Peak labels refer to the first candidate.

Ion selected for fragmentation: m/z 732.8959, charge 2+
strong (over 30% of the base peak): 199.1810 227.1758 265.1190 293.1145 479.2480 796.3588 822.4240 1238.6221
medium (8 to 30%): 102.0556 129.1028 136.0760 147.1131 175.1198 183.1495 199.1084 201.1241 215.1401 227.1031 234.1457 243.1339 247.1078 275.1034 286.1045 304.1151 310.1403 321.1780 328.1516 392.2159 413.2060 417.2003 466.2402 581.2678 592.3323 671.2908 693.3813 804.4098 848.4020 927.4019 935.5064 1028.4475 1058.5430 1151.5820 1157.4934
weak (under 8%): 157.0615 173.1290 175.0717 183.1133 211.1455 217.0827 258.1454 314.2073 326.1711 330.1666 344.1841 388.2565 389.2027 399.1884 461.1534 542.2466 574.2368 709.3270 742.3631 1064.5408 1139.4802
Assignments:
m/z 102.0556: imm E
m/z 129.1028: y1-18
m/z 147.1131: y1
m/z 199.1810: a2
m/z 227.1758: b2
m/z 234.1457: y2
m/z 286.1045: SSE-18 internal
m/z 304.1151: SSE internal
m/z 314.2073: b3
m/z 321.1780: y3
m/z 326.1711: IET-18 internal
m/z 330.1666: SEI internal
m/z 344.1841: IET internal
m/z 392.2159: y4
m/z 417.2003: LSSE internal
m/z 479.2480: y5
m/z 592.3323: y6
m/z 693.3813: y7
m/z 804.4098: y8-18
m/z 822.4240: y8
m/z 935.5064: y9
m/z 1151.5820: y11
m/z 1238.6221: y12
Top hit: ILSSEIETLSASSK, 99%
Formula: C62H109N15O25; Bonds covered: 11 of 13

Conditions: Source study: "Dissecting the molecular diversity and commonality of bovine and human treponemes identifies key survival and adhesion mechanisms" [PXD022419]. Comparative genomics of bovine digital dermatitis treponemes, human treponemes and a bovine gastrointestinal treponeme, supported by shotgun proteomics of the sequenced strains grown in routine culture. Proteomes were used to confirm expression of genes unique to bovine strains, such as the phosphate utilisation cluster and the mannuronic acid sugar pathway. Sample conditions: material: cell pellet. Digestion enzyme: trypsin. Data acquired on Q Exactive.